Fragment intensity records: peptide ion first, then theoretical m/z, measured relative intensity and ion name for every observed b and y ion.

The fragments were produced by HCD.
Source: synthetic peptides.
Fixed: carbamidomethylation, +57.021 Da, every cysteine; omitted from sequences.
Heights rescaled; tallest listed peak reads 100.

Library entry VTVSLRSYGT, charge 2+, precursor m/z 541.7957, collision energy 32
882.4680 [100.00] = y8+
783.3995 [93.99] = y7+
983.5156 [36.01] = y9+
201.1234 [34.01] = b2+
696.3675 [18.99] = y6+
583.2834 [11.00] = y5+
120.0655 [5.00] = y1+
906.5043 [5.00] = b8+
963.5258 [4.00] = b9+
177.0870 [3.00] = y2+
656.4090 [3.00] = b6+
743.4410 [3.00] = b7+
387.2238 [1.00] = b4+
441.7376 [1.00] = y8++

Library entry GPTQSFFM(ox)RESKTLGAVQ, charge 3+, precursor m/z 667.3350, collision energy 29
147.0764 [100.00] = y1+
808.9087 [25.00] = y14++
155.0815 [21.00] = b2+
923.4618 [17.00] = y16++
246.1448 [16.00] = y2+
872.9380 [15.00] = y15++
877.9302 [15.00] = b16++
927.4644 [15.00] = b17++
256.1292 [12.00] = b3+
765.3927 [12.00] = y13++
691.8585 [8.00] = y12++
384.1878 [5.00] = b4+
544.8066 [3.00] = y10++

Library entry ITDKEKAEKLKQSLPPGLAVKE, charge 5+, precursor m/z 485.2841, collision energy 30
446.2609 [100.00] = y4+
276.1554 [95.02] = y2+
622.0228 [73.00] = b17+++
538.3138 [66.99] = b14+++
616.3665 [66.02] = y6+
375.2238 [47.00] = y3+
570.6647 [40.99] = b15+++
713.4192 [40.99] = y7+
405.7396 [29.00] = y8++
750.4250 [27.00] = b13++
806.9670 [22.00] = b14++
559.3450 [21.00] = y5+
612.7033 [18.99] = y17+++
215.1390 [16.00] = b2+
223.6341 [15.00] = y4++
500.6191 [13.00] = b13+++
148.0604 [12.00] = y1+
280.1761 [12.00] = y5++
603.0156 [12.00] = b16+++
357.2133 [11.00] = y7++
932.5306 [11.00] = b17++
522.2902 [10.00] = b9++
659.7175 [8.00] = b18+++
578.8323 [7.00] = b10++
642.8797 [6.00] = b11++
810.4720 [6.00] = y8+
458.2609 [5.00] = b4+
706.9090 [5.00] = b12++
587.3035 [4.00] = b5+
569.8270 [3.00] = y11++
786.4356 [3.00] = b7+
330.1660 [2.00] = b3+
471.6084 [2.00] = b12+++
855.4935 [2.00] = b15++
915.4782 [2.00] = b8+
358.2029 [1.00] = b6++
386.2239 [1.00] = b10+++

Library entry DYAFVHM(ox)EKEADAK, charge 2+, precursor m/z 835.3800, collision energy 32
350.1347 [100.00] = b3+
279.0975 [71.00] = b2+
218.1499 [68.99] = y2+
1074.4884 [30.00] = y9+
497.2031 [29.00] = b4+
937.4295 [18.01] = y8+
147.1128 [16.00] = y1+
537.7479 [16.00] = y9++
404.2140 [15.00] = y4+
1173.5569 [14.00] = y10+
333.1768 [13.00] = y3+
733.3304 [13.00] = b6+
696.3348 [12.00] = y12++
533.2566 [11.00] = y5+
790.3941 [8.00] = y7+
596.2715 [7.00] = b5+
469.2184 [6.00] = y8++
587.2820 [6.00] = y10++
661.3515 [6.00] = y6+
726.8087 [6.00] = b12++
777.8665 [6.00] = y13++
1452.6100 [6.00] = b12+
660.8163 [5.00] = y11++

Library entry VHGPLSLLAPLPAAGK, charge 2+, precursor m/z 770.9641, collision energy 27
237.1346 [100.00] = b2+
1304.7937 [89.01] = y14+
721.4299 [62.99] = y15++
653.3981 [62.01] = y7+
443.2613 [54.98] = y5+
724.4352 [38.99] = y8+
294.1561 [35.01] = b3+
888.5302 [33.01] = b9+
837.5193 [29.00] = y9+
1098.6670 [24.00] = b11+
1247.7722 [23.00] = y13+
817.4930 [22.00] = b8+
704.4090 [16.00] = b7+
1037.6354 [15.00] = y11+
204.1343 [13.00] = y2+
652.9005 [13.00] = y14++
950.6033 [13.00] = y10+
275.1714 [11.00] = y3+
504.2929 [11.00] = b5+
591.3250 [10.00] = b6+
1337.7939 [6.00] = b14+
1266.7568 [5.00] = b13+
147.1128 [4.00] = y1+
624.3897 [4.00] = y13++
346.2085 [3.00] = y4+
598.3635 [3.00] = b12++
633.8821 [3.00] = b13++
493.2951 [2.00] = b10++
556.3453 [2.00] = y6+
669.4006 [2.00] = b14++
1150.7194 [2.00] = y12+
1394.8154 [2.00] = b15+
444.7687 [1.00] = b9++
549.8372 [1.00] = b11++
985.5829 [1.00] = b10+

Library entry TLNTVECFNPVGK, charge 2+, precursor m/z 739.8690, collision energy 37
400.2554 [100.00] = y4+
204.1343 [42.99] = y2+
215.1390 [41.99] = b2+
950.4400 [33.01] = y8+
514.2984 [22.00] = y5+
821.3975 [20.00] = y7+
329.1819 [13.00] = b3+
1049.5084 [12.00] = y9+
303.2027 [11.00] = y3+
661.3668 [10.00] = y6+
430.2296 [8.00] = b4+
147.1128 [7.00] = y1+
1150.5562 [7.00] = y10+
1264.5990 [5.00] = y11+

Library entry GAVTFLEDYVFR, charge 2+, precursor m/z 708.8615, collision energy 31
941.4727 [100.00] = y7+
828.3887 [83.98] = y6+
1088.5411 [68.02] = y8+
1189.5887 [58.98] = y9+
699.3461 [33.01] = y5+
584.3191 [27.00] = y4+
228.1343 [26.00] = b3+
329.1819 [25.00] = b4+
322.1874 [13.00] = y2+
175.1190 [9.00] = y1+
421.2558 [8.00] = y3+
476.2504 [7.00] = b5+
129.0659 [4.00] = b2+
589.3344 [3.00] = b6+
471.2400 [2.00] = y7++
544.7742 [2.00] = y8++
1288.6572 [2.00] = y10+

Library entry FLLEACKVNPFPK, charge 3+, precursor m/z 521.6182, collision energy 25
651.8474 [100.00] = y11++
595.3054 [21.00] = y10++
261.1598 [18.99] = b2+
708.3894 [15.00] = y12++
530.7841 [13.00] = y9++
244.1656 [8.00] = y2+
488.2867 [3.00] = y4+
495.2655 [3.00] = y8++
602.3297 [3.00] = y5+
701.3981 [3.00] = y6+
1060.5608 [3.00] = y9+
374.2438 [2.00] = b3+
586.8102 [2.00] = b10++